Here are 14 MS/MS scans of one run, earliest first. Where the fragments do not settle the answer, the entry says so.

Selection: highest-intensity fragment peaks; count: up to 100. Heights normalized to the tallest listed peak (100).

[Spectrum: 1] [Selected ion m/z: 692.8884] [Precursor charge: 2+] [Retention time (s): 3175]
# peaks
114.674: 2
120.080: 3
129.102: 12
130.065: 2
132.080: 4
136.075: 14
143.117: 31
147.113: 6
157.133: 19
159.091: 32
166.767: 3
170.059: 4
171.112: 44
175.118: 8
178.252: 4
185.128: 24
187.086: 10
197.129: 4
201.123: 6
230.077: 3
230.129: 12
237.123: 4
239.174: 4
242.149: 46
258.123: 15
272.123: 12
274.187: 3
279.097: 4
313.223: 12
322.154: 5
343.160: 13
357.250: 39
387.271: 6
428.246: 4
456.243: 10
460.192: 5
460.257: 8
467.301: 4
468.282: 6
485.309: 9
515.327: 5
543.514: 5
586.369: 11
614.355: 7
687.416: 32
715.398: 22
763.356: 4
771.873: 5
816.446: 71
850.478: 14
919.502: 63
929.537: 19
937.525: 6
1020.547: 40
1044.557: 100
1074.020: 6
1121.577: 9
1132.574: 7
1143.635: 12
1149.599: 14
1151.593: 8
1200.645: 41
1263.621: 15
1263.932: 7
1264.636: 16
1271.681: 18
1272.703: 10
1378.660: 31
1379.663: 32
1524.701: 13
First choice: IAGVDITTEQPLK
Posterior probability: 99%
Elemental formula: C61H105N15O21
Intensity explained: 45%
Neutral mass: 1383.762 Da
Peaks accounted for: 147.113 -> y1; 357.250 -> y3; 485.309 -> y4; 614.355 -> y5; 715.398 -> y6; 816.446 -> y7; 929.537 -> y8; 1044.557 -> y9; 1143.635 -> y10; 1200.645 -> y11; 1271.681 -> y12; 185.128 -> b2; 242.149 -> b3; 456.243 -> b5; 129.102 -> y1-18; 467.301 -> y4-18; 468.282 -> y4-17; 157.133 -> a2; 272.123 -> internal GVD; 343.160 -> internal AGVD

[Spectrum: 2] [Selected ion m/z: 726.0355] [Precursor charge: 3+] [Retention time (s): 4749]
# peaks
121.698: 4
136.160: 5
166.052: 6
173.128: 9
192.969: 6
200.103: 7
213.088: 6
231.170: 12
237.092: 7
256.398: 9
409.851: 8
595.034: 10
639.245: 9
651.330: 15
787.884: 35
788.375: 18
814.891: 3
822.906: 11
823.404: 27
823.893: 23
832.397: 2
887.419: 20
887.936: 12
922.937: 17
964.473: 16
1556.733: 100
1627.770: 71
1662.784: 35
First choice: ETLETLIAHHEDANAQATVL
Posterior probability: 90%
Elemental formula: C93H150N26O34
Intensity explained: 62%
Protein match: Bifunctional protein GlmU (glmU, Q99WA4)
Neutral mass: 2175.085 Da
Peaks accounted for: 231.170 -> y2; 787.884 -> b14(2+); 823.404 -> b15(2+); 887.419 -> b16(2+); 922.937 -> b17(2+); 213.088 -> b2-18; 1556.733 -> b14-18; 1627.770 -> b15-18; 814.891 -> b15-17(2+); 964.473 -> b18-18(2+); 200.103 -> internal AQ

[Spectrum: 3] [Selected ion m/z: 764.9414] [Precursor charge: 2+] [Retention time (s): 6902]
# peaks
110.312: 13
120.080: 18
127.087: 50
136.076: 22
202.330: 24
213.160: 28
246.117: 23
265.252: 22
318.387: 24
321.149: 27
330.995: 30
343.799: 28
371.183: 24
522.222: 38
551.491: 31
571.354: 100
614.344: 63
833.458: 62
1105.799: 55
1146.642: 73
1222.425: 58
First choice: IVIEGAIFDPVSIR
Posterior probability: 60%
Neutral mass: 1527.868 Da
Peaks accounted for: 571.354 -> y5; 833.458 -> y7; 213.160 -> b2; 120.080 -> imm F

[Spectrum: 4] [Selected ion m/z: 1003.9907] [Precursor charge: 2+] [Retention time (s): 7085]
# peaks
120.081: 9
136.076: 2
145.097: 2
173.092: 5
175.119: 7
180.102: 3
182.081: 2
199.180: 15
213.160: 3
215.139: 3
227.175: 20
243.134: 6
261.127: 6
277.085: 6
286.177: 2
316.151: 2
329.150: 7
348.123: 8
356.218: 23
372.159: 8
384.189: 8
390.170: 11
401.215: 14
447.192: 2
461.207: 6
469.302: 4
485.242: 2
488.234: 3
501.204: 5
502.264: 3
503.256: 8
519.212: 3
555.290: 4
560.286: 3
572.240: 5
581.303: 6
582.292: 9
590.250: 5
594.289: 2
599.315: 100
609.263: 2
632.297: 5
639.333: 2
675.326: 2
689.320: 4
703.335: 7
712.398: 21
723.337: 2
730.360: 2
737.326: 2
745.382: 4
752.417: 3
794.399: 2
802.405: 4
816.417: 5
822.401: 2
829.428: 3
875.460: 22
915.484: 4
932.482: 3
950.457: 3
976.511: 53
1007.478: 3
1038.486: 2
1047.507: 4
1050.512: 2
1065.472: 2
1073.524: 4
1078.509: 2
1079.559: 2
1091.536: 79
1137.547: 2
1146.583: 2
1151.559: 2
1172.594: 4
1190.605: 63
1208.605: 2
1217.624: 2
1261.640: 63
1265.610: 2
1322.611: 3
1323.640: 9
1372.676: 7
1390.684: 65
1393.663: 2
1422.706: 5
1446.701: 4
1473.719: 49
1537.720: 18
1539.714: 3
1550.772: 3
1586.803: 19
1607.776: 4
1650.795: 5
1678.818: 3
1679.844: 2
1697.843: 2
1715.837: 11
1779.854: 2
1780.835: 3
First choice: TALSDIEVIHEDVQGAFY
Posterior probability: 90%
Elemental formula: C90H135N21O31
Intensity explained: 14%
Protein match: Valine--tRNA ligase (valS, Q931Q1)
Neutral mass: 2005.967 Da
Peaks accounted for: 182.081 -> y1; 329.150 -> y2; 1065.472 -> y9; 173.092 -> b2; 286.177 -> b3; 488.234 -> b5; 730.360 -> b7; 829.428 -> b8; 1079.559 -> b10; 1208.605 -> b11; 1323.640 -> b12; 1422.706 -> b13; 1550.772 -> b14; 1607.776 -> b15; 1678.818 -> b16; 1190.605 -> b11-18; 145.097 -> a2; 120.081 -> imm F; 136.076 -> imm Y

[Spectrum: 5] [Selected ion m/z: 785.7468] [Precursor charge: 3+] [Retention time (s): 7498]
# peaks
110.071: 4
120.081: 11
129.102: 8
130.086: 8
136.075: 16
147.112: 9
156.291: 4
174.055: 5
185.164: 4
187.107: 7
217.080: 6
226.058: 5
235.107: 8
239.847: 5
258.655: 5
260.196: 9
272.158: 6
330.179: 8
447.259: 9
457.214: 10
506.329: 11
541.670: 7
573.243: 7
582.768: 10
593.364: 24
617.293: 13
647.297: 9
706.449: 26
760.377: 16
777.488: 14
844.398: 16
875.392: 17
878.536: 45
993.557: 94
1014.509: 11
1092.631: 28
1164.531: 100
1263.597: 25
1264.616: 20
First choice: W[Trp->Kynurenin]VHYGLTSTDVVDTALSFVIK
Posterior probability: 85%
Elemental formula: C109H167N25O33
Intensity explained: 78%
Protein match: Adenylosuccinate lyase (purB, Q99SX9)
Neutral mass: 2354.219 Da
Peaks accounted for: 147.112 -> y1; 260.196 -> y2; 506.329 -> y4; 593.364 -> y5; 706.449 -> y6; 777.488 -> y7; 878.536 -> y8; 993.557 -> y9; 1092.631 -> y10; 647.297 -> b5; 760.377 -> b6; 1164.531 -> b10; 582.768 -> b10(2+); 1263.597 -> b11; 129.102 -> y1-18; 130.086 -> y1-17; 217.080 -> internal TD; 235.107 -> internal SF; 272.158 -> internal GLT; 447.259 -> internal LSFV; 110.071 -> imm H; 120.081 -> imm F; 136.075 -> imm Y

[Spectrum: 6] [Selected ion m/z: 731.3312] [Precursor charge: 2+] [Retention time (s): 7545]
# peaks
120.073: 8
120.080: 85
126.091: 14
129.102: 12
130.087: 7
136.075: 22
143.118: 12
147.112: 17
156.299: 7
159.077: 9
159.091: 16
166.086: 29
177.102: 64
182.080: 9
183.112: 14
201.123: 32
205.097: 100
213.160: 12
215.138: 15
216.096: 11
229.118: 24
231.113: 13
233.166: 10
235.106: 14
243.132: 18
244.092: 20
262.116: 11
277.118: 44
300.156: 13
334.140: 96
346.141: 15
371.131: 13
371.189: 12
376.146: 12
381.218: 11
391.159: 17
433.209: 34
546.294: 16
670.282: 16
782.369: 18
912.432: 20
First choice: GFEVLDGTSFNEF
Posterior probability: 75%
Neutral mass: 1460.648 Da
Peaks accounted for: 166.086 -> y1; 205.097 -> b2; 334.140 -> b3; 433.209 -> b4; 546.294 -> b5; 277.118 -> y2-18; 391.159 -> y3-18; 177.102 -> a2; 159.077 -> internal GT; 201.123 -> internal EV-28; 213.160 -> internal VL; 216.096 -> internal NE-28; 229.118 -> internal EV; 235.106 -> internal SF; 244.092 -> internal NE; 262.116 -> internal FN; 120.080 -> imm F

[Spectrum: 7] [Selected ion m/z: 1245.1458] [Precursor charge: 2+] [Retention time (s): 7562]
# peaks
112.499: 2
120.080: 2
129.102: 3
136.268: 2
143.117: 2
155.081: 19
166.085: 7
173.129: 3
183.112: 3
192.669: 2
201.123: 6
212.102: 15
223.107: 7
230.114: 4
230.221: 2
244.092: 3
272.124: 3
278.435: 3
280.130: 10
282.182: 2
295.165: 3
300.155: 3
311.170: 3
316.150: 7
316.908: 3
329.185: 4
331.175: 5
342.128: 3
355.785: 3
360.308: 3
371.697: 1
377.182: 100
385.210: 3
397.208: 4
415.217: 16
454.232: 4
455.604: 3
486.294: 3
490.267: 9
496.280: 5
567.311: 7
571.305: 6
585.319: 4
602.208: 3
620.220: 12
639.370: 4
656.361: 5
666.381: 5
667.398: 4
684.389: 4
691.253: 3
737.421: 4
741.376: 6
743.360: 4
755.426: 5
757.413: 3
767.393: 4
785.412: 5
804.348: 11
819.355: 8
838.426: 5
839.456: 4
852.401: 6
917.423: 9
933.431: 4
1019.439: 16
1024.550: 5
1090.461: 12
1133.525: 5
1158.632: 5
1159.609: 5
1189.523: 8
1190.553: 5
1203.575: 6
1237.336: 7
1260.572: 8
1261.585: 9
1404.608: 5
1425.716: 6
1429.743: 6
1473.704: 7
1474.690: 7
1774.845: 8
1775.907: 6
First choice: VTVDVGIAEAKPEDYDALLIPGGF
Posterior probability: 90%
Elemental formula: C114H177N25O37
Intensity explained: 45%
Protein match: Uncharacterized protein SAV1875 (SAV1875, P0A0K0)
Neutral mass: 2488.277 Da
Peaks accounted for: 166.085 -> y1; 223.107 -> y2; 280.130 -> y3; 377.182 -> y4; 490.267 -> y5; 201.123 -> b2; 415.217 -> b4; 571.305 -> b6; 684.389 -> b7; 755.426 -> b8; 183.112 -> b2-18; 282.182 -> b3-18; 397.208 -> b4-18; 496.280 -> b5-18; 666.381 -> b7-18; 737.421 -> b8-18; 173.129 -> a2; 212.102 -> internal PGG; 272.124 -> internal DVG; 300.155 -> internal DAL; 316.150 -> internal TVD; 342.128 -> internal PED; 385.210 -> internal DVGI; 620.220 -> internal PEDYD; 691.253 -> internal PEDYDA; 120.080 -> imm F

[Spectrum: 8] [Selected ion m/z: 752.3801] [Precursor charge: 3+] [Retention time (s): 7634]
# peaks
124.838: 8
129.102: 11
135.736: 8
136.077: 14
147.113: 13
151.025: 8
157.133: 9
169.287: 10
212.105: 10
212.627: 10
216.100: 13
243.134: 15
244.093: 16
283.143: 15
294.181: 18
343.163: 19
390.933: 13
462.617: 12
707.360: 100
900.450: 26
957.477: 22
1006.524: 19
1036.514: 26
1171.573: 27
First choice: QDVIELEGTVLDTLPNAMFK, carrying a sodium ion in place of a proton (+21.982 Da) at an undetermined site
Posterior probability: 40%
Neutral mass: 2254.118 Da
Peaks accounted for: 147.113 -> y1; 294.181 -> y2; 707.360 -> y6; 1171.573 -> y10; 900.450 -> y16(2+); 1006.524 -> y18(2+); 244.093 -> b2; 343.163 -> b3; 129.102 -> y1-18; 216.100 -> a2; 212.105 -> internal PN; 243.134 -> internal IE

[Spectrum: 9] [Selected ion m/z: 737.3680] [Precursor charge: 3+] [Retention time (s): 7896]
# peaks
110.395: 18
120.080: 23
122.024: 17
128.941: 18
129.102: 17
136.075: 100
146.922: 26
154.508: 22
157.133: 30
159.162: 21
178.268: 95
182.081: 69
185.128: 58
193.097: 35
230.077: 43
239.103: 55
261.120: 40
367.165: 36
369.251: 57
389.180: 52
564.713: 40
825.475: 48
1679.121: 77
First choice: LAIALDLDETVLDNSPYQGY
Posterior probability: 90%
Elemental formula: C99H152N22O35
Intensity explained: 55%
Neutral mass: 2209.082 Da
Peaks accounted for: 182.081 -> y1; 239.103 -> y2; 367.165 -> y3; 185.128 -> b2; 369.251 -> b4; 825.475 -> b8; 157.133 -> a2; 230.077 -> internal DN; 389.180 -> internal PYQ; 136.075 -> imm Y

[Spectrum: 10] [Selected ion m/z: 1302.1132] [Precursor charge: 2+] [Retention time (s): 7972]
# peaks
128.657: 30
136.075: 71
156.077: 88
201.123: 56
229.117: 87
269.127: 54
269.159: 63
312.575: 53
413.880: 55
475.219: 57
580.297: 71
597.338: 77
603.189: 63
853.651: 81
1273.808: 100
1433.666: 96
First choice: DLLQGTYESYFESSSEAVQSLLH
Posterior probability: 60%
Neutral mass: 2602.212 Da
Peaks accounted for: 156.077 -> y1; 269.159 -> y2; 597.338 -> y5; 1433.666 -> y13; 229.117 -> b2; 580.297 -> y5-17; 201.123 -> a2; 136.075 -> imm Y

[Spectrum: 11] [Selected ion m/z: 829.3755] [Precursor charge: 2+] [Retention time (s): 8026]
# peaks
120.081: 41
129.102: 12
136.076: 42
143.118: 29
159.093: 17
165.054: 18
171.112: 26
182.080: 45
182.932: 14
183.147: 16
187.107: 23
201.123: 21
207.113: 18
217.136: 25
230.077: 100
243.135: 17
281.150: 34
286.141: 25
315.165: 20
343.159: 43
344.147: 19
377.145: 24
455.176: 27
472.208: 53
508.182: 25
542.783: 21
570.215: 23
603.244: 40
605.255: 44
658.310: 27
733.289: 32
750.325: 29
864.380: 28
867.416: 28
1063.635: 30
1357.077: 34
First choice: DNLEMFNDLDVAVY
Posterior probability: 99%
Elemental formula: C73H108N16O26S
Intensity explained: 63%
Neutral mass: 1656.736 Da
Peaks accounted for: 182.080 -> y1; 281.150 -> y2; 230.077 -> b2; 343.159 -> b3; 472.208 -> b4; 603.244 -> b5; 750.325 -> b6; 455.176 -> b4-17; 733.289 -> b6-17; 315.165 -> a3; 143.118 -> internal VA-28; 171.112 -> internal VA; 243.135 -> internal LE; 286.141 -> internal DVA; 344.147 -> internal DLD; 377.145 -> internal FND; 508.182 -> internal MFND; 120.081 -> imm F; 136.076 -> imm Y

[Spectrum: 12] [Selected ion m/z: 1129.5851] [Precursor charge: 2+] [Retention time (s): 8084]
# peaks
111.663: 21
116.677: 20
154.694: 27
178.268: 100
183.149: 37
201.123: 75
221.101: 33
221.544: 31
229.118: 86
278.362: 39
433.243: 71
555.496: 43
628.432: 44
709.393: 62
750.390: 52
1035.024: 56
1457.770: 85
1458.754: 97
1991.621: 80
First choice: DILTTGAEPLYFLDYIATNK
Posterior probability: 60%
Neutral mass: 2257.156 Da
Peaks accounted for: 433.243 -> y4; 709.393 -> y6; 1457.770 -> y12; 229.118 -> b2; 201.123 -> a2

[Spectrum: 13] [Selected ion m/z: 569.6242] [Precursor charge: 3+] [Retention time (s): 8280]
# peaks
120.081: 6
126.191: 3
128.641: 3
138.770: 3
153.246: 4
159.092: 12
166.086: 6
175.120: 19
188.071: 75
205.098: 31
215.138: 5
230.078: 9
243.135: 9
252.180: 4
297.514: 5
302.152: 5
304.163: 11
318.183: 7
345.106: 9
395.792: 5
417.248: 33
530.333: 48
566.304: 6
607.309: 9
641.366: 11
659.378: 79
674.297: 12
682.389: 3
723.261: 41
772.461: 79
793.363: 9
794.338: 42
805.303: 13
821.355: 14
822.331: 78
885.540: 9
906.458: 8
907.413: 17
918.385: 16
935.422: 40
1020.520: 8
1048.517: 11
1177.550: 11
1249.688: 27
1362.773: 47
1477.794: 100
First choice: DNDLENVLLEIIER + a sodium ion in place of a proton (+21.982 Da) (site open)
Posterior probability: 90%
Neutral mass: 1705.851 Da
Peaks accounted for: 175.120 -> y1; 304.163 -> y2; 417.248 -> y3; 530.333 -> y4; 659.378 -> y5; 772.461 -> y6; 885.540 -> y7; 1249.688 -> y10; 1362.773 -> y11; 1477.794 -> y12; 230.078 -> b2; 345.106 -> b3; 723.261 -> b6; 822.331 -> b7; 935.422 -> b8; 1177.550 -> b10; 641.366 -> y5-18; 805.303 -> b7-17; 918.385 -> b8-17; 794.338 -> a7; 907.413 -> a8; 215.138 -> internal LE-28; 243.135 -> internal LE

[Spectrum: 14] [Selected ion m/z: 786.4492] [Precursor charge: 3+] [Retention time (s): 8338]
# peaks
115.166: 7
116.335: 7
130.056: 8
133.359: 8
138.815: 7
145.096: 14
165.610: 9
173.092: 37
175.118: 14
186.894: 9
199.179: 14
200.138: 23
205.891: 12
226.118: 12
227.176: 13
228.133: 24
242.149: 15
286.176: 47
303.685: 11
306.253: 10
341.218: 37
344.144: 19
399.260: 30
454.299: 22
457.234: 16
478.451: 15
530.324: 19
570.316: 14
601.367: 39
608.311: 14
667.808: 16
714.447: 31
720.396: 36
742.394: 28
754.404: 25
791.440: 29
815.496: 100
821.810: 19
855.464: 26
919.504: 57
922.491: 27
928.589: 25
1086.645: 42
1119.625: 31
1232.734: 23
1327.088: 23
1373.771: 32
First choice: NLLLIGDGSLQLTVQAISTMIR picked at isotope +1
Posterior probability: 90%
Elemental formula: C103H182N28O32S
Intensity explained: 25%
Neutral mass: 2356.326 Da (M+1 peak)
Peaks accounted for: 175.118 -> y1; 720.396 -> y6; 791.440 -> y7; 919.504 -> y8; 1119.625 -> y10; 228.133 -> b2; 341.218 -> b3; 454.299 -> b4; 200.138 -> a2

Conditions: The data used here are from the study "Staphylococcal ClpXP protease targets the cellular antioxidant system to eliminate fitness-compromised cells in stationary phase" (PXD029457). The sample originates from Staphylococcus aureus. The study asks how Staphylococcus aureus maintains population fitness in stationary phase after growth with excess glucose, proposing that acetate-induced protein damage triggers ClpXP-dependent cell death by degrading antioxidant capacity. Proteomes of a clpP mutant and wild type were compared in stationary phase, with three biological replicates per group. Digested with trypsin. Spectrometer: Orbitrap Fusion Lumos.